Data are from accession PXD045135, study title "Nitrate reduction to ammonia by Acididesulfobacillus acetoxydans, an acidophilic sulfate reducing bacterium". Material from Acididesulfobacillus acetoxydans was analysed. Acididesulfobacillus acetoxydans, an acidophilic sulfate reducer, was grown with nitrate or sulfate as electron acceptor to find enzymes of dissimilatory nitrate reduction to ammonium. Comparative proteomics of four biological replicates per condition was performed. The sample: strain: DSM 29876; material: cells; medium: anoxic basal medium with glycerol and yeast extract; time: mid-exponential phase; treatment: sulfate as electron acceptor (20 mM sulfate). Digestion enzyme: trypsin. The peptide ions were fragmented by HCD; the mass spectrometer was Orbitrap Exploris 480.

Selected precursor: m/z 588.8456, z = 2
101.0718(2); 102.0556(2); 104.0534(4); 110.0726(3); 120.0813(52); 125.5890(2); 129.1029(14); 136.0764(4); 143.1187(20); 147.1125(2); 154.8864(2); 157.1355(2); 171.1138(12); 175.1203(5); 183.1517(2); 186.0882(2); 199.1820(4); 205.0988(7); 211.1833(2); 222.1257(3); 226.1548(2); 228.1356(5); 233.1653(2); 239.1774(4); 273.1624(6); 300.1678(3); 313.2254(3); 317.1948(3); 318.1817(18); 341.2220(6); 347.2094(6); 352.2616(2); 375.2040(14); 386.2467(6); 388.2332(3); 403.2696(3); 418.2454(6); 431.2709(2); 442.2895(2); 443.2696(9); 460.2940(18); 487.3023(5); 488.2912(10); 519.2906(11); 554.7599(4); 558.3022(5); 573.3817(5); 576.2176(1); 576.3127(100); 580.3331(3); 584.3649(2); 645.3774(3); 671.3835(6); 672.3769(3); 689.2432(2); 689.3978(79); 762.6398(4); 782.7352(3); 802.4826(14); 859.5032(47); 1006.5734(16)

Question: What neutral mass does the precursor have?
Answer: First m/z − 1.00728, then × 2: 1175.677 Da.

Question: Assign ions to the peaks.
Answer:
mz,ion
120.0813,Imm-F
143.1187,a2
171.1138,b2
175.1203,y1
205.0988,int. FG
317.1948,y3
318.1817,b3
341.2220,int. GLLG
347.2094,a4
375.2040,b4
418.2454,y4
431.2709,int. LFGL
460.2940,a5
488.2912,b5
519.2906,y5
558.3022,y6-H2O
576.3127,y6
580.3331,precursor-NH3²⁺
671.3835,y7-H2O
672.3769,y7-NH3
689.3978,y7
802.4826,y8
859.5032,y9
1006.5734,y10

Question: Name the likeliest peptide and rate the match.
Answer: GLFGLLGTTAAR [confident]

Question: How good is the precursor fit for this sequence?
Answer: The theoretical value, m/z 588.8404, yields a relative error of +8.8 ppm.